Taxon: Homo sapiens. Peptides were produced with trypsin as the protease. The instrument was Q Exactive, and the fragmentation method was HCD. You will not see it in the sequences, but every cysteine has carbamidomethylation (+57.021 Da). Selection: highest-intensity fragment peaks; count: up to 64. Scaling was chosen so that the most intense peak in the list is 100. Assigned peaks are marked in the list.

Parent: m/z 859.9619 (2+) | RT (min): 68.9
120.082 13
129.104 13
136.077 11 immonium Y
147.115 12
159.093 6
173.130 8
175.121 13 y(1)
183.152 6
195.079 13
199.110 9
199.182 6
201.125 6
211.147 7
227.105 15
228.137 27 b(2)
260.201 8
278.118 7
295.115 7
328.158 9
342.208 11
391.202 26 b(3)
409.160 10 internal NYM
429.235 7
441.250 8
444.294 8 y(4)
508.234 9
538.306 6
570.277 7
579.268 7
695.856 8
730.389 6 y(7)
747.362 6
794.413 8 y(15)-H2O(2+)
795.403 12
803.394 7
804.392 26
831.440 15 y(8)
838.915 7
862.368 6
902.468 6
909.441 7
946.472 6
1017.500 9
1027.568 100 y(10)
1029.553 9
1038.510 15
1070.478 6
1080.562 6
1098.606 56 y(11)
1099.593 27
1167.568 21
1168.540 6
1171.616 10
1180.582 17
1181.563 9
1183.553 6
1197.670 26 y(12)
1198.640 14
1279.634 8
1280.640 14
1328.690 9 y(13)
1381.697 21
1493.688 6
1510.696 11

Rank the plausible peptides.
- INYMVAPVTGNDVGIR - very high, 99%

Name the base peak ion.
The ion observed at m/z 1027.568 is y(10). It represents the last 10 residues (PVTGNDVGIR), charge 1+.

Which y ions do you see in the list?
y1, y4, y7, y8, y10, y11, y12 and y13.

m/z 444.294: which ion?
What appears at m/z 444.294 is y(4), namely the last 4 residues (VGIR), charge 1+.

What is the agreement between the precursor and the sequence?
Calculation gives m/z 859.9483, hence an error of +15.8 ppm.